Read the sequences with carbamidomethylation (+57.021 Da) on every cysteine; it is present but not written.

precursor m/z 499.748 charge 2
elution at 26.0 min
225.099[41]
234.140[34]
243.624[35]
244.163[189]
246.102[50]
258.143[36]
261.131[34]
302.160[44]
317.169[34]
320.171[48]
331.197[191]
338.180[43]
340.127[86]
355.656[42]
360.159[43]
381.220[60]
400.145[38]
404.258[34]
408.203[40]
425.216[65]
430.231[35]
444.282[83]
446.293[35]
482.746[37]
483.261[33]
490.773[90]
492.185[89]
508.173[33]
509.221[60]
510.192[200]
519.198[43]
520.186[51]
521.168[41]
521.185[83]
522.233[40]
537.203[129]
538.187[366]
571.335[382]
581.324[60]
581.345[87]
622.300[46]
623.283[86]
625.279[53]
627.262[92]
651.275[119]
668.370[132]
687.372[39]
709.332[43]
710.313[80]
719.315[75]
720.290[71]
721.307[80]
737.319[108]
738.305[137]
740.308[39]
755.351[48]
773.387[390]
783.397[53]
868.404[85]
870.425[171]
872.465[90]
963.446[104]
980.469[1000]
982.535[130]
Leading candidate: QSDSHLSPK (0.99)
Modified residues: none; Molecular formula: C41H67N13O16; Theoretical neutral mass: 997.4829 Da; Bonds covered: 7 of 8; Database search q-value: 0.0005; Cleavage: one end was not made by the enzyme; Order not fixed by the main ion series: P8-K9
Peak annotations: y2 = 244.163 | SHL-18 internal = 320.171 | y3 = 331.197 | SHL internal = 338.180 | DSH internal = 340.127 | b4-18 = 400.145 | SHLS internal = 425.216 | y4 = 444.282 | b5-18 = 537.203 | b5-17 = 538.187 | y5 = 581.345 | b6-17 = 651.275 | y6 = 668.370 | b7-18 = 737.319 | b7-17 = 738.305 | y7 = 783.397 | y8 = 870.425

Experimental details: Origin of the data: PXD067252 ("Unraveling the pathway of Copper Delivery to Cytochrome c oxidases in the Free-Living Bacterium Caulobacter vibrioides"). Species sampled: Caulobacter vibrioides NA1000. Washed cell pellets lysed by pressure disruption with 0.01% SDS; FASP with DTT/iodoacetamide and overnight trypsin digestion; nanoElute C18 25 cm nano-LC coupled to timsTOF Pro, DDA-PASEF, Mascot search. The sample: strain: NA1000; material: whole cells. Protease used: trypsin. Analysis was carried out on timsTOF Pro.